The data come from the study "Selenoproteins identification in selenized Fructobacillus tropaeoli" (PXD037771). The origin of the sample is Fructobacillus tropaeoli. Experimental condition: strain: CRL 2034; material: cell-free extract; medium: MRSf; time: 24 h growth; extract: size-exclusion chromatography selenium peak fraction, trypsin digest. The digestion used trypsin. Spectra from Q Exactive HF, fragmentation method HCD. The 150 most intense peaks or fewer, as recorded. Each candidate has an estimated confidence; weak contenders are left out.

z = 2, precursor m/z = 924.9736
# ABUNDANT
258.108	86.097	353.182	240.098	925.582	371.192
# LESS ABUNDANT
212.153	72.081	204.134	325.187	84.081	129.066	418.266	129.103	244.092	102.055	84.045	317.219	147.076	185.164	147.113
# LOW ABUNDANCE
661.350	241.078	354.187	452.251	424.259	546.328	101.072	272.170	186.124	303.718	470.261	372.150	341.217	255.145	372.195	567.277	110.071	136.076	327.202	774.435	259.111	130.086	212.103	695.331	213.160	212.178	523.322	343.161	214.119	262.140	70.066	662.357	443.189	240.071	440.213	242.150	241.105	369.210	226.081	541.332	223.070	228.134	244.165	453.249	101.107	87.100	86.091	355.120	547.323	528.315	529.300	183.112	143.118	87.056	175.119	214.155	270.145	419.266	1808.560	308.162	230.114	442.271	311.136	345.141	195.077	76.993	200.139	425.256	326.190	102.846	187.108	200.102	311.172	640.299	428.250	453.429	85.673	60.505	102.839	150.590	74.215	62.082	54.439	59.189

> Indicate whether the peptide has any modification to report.
No reportable modification.

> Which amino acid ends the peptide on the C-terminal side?
K, lysine.

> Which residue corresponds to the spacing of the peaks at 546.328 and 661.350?
The gap amounts to 115.022; the matching residue is aspartate (D) at residue mass 115.027.

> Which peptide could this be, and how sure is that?
* EQLVNEQAYLDQTLGK [99%]

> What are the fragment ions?
72.081: imm. V
84.045: imm. E-H2O
84.081: imm. K-NH3
86.097: imm. L/I
87.056: imm. N
87.100: imm. L/I isotope
101.072: imm. Q
101.107: imm. K
102.055: a(1)
129.103: y(1)-H2O
130.086: y(1)-NH3
136.076: imm. Y
147.113: y(1)
185.164: internal-LV-CO
186.124: y(2)-H2O
187.108: y(2)-NH3
200.102: internal-QA
204.134: y(2)
213.160: internal-LV
214.119: internal-VN
214.155: internal-QL-CO
226.081: internal-NE-H2O
230.114: a(2)
240.098: b(2)-H2O
242.150: internal-QL
244.092: internal-NE
258.108: b(2)
259.111: b(2) isotope
317.219: y(3)
327.202: internal-LVN
341.217: internal-QLV
343.161: internal-VNE
345.141: internal-DQT
353.182: b(3)-H2O
354.187: b(3)-H2O isotope
371.192: b(3)
372.150: internal-NEQ
372.195: b(3) isotope
418.266: y(4)
419.266: y(4) isotope
443.189: internal-NEQA
452.251: b(4)-H2O
470.261: b(4)
528.315: y(5)-H2O
529.300: y(5)-NH3
546.328: y(5)
567.277: b(5)-NH3
661.350: y(6)
662.357: y(6) isotope
695.331: b(6)-H2O
774.435: y(7)

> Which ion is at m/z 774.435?
That peak, m/z 774.435, is y(7): the last 7 residues (LDQTLGK), charge 1+.

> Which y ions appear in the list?
y1, y2, y3, y4, y5, y6 and y7.